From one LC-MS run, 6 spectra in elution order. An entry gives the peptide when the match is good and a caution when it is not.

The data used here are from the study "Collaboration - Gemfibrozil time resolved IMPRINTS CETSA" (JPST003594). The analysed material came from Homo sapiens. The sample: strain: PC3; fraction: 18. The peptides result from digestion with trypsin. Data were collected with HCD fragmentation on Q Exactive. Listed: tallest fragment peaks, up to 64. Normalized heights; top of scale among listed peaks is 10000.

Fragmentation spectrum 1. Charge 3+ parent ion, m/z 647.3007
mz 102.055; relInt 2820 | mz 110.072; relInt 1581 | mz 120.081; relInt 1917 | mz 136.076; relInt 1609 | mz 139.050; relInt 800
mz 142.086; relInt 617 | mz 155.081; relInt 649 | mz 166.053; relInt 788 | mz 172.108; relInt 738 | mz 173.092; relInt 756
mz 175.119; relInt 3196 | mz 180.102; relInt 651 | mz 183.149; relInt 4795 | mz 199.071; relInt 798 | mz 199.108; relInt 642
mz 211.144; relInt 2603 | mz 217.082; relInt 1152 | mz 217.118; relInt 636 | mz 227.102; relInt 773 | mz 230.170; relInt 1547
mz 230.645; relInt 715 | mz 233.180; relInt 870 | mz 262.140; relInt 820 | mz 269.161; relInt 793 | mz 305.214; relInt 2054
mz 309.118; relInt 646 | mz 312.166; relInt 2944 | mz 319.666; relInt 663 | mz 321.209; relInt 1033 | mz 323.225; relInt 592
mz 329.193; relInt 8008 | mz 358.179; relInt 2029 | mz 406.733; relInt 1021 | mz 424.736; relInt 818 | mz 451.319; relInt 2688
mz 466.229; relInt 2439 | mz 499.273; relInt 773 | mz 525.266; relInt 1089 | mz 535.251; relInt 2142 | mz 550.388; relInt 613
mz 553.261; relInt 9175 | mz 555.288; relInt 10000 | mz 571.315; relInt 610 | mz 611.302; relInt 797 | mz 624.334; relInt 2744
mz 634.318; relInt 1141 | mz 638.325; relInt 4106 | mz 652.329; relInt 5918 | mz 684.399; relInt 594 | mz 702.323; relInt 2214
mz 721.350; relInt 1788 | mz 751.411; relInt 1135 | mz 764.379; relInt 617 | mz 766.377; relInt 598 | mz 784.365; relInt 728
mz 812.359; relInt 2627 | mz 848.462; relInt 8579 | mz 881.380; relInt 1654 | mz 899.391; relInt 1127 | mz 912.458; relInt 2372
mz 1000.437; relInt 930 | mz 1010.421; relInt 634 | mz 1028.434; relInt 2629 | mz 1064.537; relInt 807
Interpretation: [TMTpro]-C[Carbamidomethyl]SVC[Carbamidomethyl]SEPIM[Oxidation]PEPGR at M+1
Certainty: weak, 55%
Measured neutral mass: 1938.880 Da (M+1 peak)
Explained peaks: 175.119 y1 +R | 329.193 y3 +PG | 555.288 y5 +PE | 702.323 y6 +M[Oxidation] | 912.458 y8 +PI | 312.166 y3-NH3 | 638.325 y6-CH4SO | 751.411 y7-CH4SO | 848.462 y8-CH4SO | 1064.537 y10-CH4SO | 358.179 PIM[Oxidation] internal | 102.055 imm E | 305.214 tag ion

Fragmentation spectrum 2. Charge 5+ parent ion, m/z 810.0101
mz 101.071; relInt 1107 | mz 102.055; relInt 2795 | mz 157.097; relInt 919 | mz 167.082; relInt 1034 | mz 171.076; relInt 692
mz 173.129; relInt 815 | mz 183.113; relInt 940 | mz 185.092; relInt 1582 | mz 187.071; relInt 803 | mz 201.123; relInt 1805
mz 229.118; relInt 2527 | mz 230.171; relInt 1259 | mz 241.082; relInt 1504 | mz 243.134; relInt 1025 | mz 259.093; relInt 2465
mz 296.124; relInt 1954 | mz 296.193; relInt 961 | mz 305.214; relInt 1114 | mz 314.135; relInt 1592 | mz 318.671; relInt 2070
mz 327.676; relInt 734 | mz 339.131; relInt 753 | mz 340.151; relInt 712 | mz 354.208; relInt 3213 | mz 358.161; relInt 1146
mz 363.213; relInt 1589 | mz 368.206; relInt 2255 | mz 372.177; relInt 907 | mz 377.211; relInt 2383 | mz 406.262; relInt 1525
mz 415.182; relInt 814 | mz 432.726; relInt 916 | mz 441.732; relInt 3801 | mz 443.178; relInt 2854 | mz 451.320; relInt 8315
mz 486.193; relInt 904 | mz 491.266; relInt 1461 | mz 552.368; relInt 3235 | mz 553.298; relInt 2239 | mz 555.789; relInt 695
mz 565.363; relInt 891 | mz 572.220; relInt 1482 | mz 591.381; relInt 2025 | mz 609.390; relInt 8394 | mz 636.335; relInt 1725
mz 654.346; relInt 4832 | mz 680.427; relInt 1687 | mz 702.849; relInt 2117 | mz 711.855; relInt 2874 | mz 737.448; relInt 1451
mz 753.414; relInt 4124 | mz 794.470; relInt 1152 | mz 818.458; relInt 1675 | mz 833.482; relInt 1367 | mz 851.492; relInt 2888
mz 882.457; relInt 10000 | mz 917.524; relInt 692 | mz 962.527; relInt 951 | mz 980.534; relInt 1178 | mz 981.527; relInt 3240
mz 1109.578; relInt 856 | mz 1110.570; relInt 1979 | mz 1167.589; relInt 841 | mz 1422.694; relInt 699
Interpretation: [TMTpro]-TM[Oxidation]TVEVEGSTVNDQQLEEVVLPSEEEGGGAGTK[TMTpro] at M+2
Certainty: very strong, 98%
Mods: a TMTpro tag on the N-terminus, oxidation on M2 and a TMTpro tag on K33
Backbone bonds with an ion: 18 of 32
Taxon: Homo sapiens
Measured neutral mass: 4045.014 Da (M+2 peak)
Explained peaks: 451.320 y1 +K[TMTpro] | 552.368 y2 +T | 609.390 y3 +G | 680.427 y4 +A | 737.448 y5 +G | 794.470 y6 +G | 851.492 y7 +G | 980.534 y8 +E | 1109.578 y9 +E | 1422.694 y12 +PSE | 711.855 y12++ | 406.262 b1 +[TMTpro]-T | 553.298 b2 +M[Oxidation] | 654.346 b3 +T | 753.414 b4 +V | 882.457 b5 +E | 981.527 b6 +V | 1110.570 b7 +E | 1167.589 b8 +G | 591.381 y3-H2O | 296.193 y3-H2O++ | 833.482 y7-H2O | 962.527 y8-H2O | 702.849 y12-H2O++ | 636.335 b3-H2O | 818.458 b5-CH4SO | 917.524 b6-CH4SO | 157.097 PS-CO internal | 167.082 PS-H2O internal | 173.129 TV-CO internal | 183.113 TV-H2O internal | 185.092 PS internal | 187.071 EG internal | 201.123 TV internal | 229.118 VE internal | 241.082 EE-H2O internal | 243.134 LE internal | 259.093 EE internal | 296.124 PSE-H2O internal | 314.135 PSE internal | 340.151 EVE-H2O internal | 358.161 EVE internal | 372.177 LEE internal | 415.182 EVEG internal | 443.178 PSEE internal | 486.193 NDQQ internal | 572.220 PSEEE internal | 101.071 imm Q | 102.055 imm E | 305.214 tag ion

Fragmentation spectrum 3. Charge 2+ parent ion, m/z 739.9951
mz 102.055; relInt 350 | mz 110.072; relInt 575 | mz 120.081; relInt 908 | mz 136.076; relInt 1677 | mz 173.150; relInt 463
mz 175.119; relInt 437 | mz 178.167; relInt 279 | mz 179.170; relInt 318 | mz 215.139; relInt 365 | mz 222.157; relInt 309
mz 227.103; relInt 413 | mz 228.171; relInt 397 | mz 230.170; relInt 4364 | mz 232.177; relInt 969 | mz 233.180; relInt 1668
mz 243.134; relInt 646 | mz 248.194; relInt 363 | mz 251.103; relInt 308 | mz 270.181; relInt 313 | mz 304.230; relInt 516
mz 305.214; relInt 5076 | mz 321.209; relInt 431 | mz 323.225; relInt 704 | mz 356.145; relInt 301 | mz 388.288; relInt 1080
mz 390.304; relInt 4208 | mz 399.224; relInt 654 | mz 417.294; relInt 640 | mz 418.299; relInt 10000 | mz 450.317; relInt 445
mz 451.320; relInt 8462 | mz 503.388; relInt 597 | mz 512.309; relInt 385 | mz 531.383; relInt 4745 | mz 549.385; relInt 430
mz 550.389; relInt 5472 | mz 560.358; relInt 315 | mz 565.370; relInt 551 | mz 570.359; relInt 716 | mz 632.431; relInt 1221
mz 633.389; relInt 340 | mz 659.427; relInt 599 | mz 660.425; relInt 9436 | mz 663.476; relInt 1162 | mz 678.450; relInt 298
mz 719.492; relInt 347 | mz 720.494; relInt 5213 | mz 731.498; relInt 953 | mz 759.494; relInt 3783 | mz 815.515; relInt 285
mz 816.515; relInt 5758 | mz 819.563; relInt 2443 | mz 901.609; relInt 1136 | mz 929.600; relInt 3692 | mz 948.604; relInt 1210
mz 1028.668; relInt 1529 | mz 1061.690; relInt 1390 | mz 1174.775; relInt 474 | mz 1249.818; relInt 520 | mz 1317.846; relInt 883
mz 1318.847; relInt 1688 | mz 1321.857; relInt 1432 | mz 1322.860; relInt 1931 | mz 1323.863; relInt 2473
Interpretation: [TMTpro]-LLEVGIVK[TMTpro]
Certainty: very strong, 99%
Mods: a TMTpro tag on the N-terminus and a TMTpro tag on K8
Backbone bonds with an ion: 7 of 7
Taxon: Homo sapiens
Measured neutral mass: 1477.976 Da
Specificity: one end was not made by the enzyme
Explained peaks: 451.320 y1 +K[TMTpro] | 550.389 y2 +V | 663.476 y3 +I | 720.494 y4 +G | 819.563 y5 +V | 948.604 y6 +E | 1061.690 y7 +L | 418.299 b1 +[TMTpro]-L | 531.383 b2 +L | 660.425 b3 +E | 759.494 b4 +V | 816.515 b5 +G | 929.600 b6 +I | 1028.668 b7 +V | 390.304 a1 | 503.388 a2 | 632.431 a3 | 731.498 a4 | 901.609 a6 | 215.139 LE-CO internal | 243.134 LE internal | 270.181 VGI internal | 399.224 LEVG internal | 102.055 imm E | 305.214 tag ion

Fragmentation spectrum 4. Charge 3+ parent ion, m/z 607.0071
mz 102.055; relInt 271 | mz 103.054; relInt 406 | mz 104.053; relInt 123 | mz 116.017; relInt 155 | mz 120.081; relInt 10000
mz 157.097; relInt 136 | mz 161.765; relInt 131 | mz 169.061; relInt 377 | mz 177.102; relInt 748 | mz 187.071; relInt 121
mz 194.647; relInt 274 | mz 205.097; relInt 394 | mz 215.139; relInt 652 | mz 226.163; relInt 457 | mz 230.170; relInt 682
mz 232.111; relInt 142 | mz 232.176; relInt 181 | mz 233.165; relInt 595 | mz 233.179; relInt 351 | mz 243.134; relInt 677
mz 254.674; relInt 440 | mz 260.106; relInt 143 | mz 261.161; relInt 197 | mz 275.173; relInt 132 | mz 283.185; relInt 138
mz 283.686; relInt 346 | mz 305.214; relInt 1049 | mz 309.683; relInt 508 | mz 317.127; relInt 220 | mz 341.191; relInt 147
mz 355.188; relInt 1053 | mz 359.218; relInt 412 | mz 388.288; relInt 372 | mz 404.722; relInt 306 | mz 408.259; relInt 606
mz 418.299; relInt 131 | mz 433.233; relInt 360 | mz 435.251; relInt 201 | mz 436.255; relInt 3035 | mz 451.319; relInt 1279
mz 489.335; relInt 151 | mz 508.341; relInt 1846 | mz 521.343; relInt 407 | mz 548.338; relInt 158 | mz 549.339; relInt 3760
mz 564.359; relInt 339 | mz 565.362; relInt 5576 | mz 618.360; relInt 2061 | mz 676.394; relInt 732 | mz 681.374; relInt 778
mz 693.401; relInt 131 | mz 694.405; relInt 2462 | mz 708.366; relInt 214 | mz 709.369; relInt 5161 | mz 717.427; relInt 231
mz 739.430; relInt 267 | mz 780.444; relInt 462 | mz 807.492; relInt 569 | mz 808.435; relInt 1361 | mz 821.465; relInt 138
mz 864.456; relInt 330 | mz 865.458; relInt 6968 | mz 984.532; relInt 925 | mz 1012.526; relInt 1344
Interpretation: [TMTpro]-MIC[Carbamidomethyl]VGFLEGGK[TMTpro]
Certainty: very strong, 99%
Mods: a TMTpro tag on the N-terminus, carbamidomethylation on C3 and a TMTpro tag on K11
Backbone bonds with an ion: 10 of 10
Taxon: Sus scrofa
Measured neutral mass: 1817.999 Da
Specificity: one end was not made by the enzyme
Explained peaks: 451.319 y1 +K[TMTpro] | 226.163 y1++ | 508.341 y2 +G | 254.674 y2++ | 565.362 y3 +G | 283.185 y3++ | 694.405 y4 +E | 807.492 y5 +L | 436.255 b1 +[TMTpro]-M | 549.339 b2 +I | 709.369 b3 +C[Carbamidomethyl] | 808.435 b4 +V | 865.458 b5 +G | 1012.526 b6 +F | 548.338 y3-NH3 | 676.394 y4-H2O | 408.259 a1 | 521.343 a2 | 681.374 a3 | 780.444 a4 | 984.532 a6 | 157.097 VG internal | 169.061 EG-H2O internal | 177.102 GF-CO internal | 187.071 EG internal | 205.097 GF internal | 215.139 LE-CO internal | 232.111 C[Carbamidomethyl]V-CO internal | 233.165 FL-CO internal | 243.134 LE internal | 260.106 C[Carbamidomethyl]V internal | 261.161 FL internal | 317.127 C[Carbamidomethyl]VG internal | 102.055 imm E | 104.053 imm M | 120.081 imm F | 305.214 tag ion

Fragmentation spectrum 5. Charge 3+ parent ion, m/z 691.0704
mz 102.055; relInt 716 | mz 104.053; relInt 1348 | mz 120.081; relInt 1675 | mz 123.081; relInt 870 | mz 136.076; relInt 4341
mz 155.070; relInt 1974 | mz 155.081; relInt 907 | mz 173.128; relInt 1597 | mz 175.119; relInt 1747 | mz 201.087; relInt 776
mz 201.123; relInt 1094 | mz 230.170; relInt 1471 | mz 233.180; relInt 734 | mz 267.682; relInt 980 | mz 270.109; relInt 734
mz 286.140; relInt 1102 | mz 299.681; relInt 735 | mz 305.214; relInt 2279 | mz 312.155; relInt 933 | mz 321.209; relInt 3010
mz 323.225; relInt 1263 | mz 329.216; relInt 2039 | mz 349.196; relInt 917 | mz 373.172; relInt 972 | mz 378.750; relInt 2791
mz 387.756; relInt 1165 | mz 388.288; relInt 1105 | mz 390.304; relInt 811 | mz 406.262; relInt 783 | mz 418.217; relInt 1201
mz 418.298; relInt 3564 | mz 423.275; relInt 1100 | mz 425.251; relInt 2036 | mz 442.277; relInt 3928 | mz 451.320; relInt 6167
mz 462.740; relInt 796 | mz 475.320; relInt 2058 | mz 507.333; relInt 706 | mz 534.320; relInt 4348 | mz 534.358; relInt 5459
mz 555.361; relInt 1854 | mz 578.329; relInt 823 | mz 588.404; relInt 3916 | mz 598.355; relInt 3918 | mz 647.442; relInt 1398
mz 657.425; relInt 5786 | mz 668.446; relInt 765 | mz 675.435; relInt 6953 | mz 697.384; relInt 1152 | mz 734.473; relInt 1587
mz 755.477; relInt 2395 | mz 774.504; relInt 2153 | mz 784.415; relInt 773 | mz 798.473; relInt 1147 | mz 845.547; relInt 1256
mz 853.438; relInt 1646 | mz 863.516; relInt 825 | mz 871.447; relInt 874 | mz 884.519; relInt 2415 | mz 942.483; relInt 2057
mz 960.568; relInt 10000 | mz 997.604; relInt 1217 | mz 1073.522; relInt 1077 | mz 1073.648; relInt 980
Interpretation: [TMTpro]-IGLSVADLAESIM[Oxidation]K[TMTpro]
Certainty: very strong, 99%
Mods: a TMTpro tag on the N-terminus, oxidation on M13 and a TMTpro tag on K14
Backbone bonds with an ion: 11 of 13
Taxon: Homo sapiens
Measured neutral mass: 2070.189 Da
Specificity: one end was not made by the enzyme
Explained peaks: 451.320 y1 +K[TMTpro] | 598.355 y2 +M[Oxidation] | 299.681 y2++ | 798.473 y4 +SI | 418.298 b1 +[TMTpro]-I | 475.320 b2 +G | 588.404 b3 +L | 675.435 b4 +S | 774.504 b5 +V | 845.547 b6 +A | 960.568 b7 +D | 1073.648 b8 +L | 534.358 y2-CH4SO | 267.682 y2-CH4SO++ | 734.473 y4-CH4SO | 863.516 y5-CH4SO | 657.425 b4-H2O | 390.304 a1 | 647.442 a4 | 286.140 VAD internal | 373.172 SVAD internal | 102.055 imm E | 104.053 imm M | 305.214 tag ion

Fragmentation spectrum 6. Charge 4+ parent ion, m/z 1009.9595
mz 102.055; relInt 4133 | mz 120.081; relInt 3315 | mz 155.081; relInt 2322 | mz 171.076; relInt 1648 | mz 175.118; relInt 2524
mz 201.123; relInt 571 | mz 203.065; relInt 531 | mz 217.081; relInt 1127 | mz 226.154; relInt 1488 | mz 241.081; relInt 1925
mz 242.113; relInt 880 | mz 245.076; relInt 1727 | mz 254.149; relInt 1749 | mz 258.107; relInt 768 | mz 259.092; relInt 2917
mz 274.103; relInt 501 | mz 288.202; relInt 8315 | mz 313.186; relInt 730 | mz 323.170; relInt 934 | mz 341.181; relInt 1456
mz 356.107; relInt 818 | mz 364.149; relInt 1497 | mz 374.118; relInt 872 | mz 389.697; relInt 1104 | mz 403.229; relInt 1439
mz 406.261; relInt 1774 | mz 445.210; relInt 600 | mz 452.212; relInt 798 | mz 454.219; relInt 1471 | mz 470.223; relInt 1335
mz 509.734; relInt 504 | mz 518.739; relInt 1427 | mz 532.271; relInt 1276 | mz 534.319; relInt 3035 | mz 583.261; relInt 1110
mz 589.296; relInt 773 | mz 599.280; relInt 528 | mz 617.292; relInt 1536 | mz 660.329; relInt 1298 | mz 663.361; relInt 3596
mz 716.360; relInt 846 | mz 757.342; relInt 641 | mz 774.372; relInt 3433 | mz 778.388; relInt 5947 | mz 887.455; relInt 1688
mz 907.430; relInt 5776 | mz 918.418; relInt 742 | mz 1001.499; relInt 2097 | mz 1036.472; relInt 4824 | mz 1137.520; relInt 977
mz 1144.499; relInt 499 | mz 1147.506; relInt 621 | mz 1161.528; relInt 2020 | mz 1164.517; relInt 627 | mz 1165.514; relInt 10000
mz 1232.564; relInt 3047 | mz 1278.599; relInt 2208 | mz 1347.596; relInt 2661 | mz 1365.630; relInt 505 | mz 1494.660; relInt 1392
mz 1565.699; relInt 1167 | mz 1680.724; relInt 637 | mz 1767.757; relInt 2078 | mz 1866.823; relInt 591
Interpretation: [TMTpro]-TQEDEEEISTSPGVSEFVSDAFDAC[Carbamidomethyl]NLNQEDLR at M+1
Certainty: very strong, 99%
Mods: a TMTpro tag on the N-terminus and carbamidomethylation on C25
Backbone bonds with an ion: 25 of 32
Taxon: Homo sapiens
Measured neutral mass: 4035.809 Da (M+1 peak)
Explained peaks: 175.118 y1 +R | 288.202 y2 +L | 403.229 y3 +D | 532.271 y4 +E | 660.329 y5 +Q | 774.372 y6 +N | 887.455 y7 +L | 1001.499 y8 +N | 1161.528 y9 +C[Carbamidomethyl] | 1232.564 y10 +A | 1347.596 y11 +D | 1494.660 y12 +F | 1565.699 y13 +A | 1680.724 y14 +D | 1767.757 y15 +S | 1866.823 y16 +V | 406.261 b1 +[TMTpro]-T | 534.319 b2 +Q | 663.361 b3 +E | 778.388 b4 +D | 907.430 b5 +E | 1036.472 b6 +E | 1165.514 b7 +E | 1278.599 b8 +I | 1365.630 b9 +S | 757.342 y6-NH3 | 1144.499 y9-NH3 | 1147.506 b7-H2O | 1137.520 a7 | 155.081 PG internal | 201.123 IS internal | 203.065 SD internal | 217.081 SE internal | 241.081 EE-H2O internal | 242.113 SPG internal | 245.076 ED internal | 254.149 PGV internal | 258.107 QE internal | 259.092 EE internal | 274.103 SDA internal | 341.181 SPGV internal | 356.107 EDE-H2O internal | 364.149 SEF internal | 374.118 EDE internal | 470.223 PGVSE internal | 617.292 PGVSEF internal | 102.055 imm E | 120.081 imm F